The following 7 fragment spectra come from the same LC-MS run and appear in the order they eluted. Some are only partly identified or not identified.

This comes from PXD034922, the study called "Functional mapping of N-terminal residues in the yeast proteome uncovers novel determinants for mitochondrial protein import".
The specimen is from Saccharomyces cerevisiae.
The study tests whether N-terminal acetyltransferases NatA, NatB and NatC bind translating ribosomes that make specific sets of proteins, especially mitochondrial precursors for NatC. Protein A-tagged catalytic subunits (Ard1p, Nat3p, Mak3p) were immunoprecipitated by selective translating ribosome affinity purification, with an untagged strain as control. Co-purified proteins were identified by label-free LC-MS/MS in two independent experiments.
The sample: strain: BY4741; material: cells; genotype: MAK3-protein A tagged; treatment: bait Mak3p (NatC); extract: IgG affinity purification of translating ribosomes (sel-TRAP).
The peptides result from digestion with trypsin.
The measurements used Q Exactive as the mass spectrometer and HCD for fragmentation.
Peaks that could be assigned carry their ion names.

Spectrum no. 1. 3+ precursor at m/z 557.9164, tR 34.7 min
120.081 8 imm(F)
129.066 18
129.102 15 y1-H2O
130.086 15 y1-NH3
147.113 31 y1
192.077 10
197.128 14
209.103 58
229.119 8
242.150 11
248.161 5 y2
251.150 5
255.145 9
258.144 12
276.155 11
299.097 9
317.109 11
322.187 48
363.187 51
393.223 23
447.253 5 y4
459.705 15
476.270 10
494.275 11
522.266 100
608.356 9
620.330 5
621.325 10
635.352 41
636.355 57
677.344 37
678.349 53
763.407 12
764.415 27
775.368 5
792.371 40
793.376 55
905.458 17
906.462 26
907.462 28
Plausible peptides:
* FAMDNEM[Oxidation]EQLQATK (0.35)
* FAM[Oxidation]DNEMEQLQATK (0.25)

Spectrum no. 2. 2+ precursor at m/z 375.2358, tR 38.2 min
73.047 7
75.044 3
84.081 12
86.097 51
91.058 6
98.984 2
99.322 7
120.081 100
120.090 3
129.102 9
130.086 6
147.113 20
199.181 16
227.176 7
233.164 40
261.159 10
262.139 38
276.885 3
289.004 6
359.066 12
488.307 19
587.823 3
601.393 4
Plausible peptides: unidentified

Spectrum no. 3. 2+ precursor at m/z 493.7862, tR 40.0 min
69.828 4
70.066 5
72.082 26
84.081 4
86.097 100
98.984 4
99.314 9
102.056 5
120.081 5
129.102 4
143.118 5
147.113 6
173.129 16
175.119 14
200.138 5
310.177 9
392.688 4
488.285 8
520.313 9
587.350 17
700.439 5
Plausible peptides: no confident match

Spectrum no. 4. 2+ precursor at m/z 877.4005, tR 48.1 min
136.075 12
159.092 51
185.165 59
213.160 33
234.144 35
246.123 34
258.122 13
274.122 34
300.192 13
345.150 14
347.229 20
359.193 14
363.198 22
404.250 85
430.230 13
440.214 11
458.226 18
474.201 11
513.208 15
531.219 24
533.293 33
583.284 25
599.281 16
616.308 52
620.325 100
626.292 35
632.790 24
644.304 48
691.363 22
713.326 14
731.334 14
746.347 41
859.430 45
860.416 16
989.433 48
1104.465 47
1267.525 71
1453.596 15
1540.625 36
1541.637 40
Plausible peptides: no reliable match

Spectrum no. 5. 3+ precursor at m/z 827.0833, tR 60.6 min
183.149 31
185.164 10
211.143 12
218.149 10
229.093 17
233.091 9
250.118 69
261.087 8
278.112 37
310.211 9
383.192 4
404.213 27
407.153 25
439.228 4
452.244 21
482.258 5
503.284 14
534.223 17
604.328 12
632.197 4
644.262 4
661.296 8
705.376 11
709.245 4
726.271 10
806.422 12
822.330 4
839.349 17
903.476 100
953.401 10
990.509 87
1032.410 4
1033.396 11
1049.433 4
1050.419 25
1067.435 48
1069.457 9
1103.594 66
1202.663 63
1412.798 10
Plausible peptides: not identified

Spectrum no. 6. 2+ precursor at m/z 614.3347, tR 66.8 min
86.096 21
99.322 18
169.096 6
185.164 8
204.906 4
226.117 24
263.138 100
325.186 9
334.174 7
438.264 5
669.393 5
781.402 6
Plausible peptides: none found

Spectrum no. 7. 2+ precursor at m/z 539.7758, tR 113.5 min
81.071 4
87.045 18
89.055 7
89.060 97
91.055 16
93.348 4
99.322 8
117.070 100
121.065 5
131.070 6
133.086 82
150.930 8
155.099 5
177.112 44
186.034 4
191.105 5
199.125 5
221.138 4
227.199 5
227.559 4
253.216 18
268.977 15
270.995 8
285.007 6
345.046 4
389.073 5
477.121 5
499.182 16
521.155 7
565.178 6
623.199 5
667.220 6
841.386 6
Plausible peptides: no confident match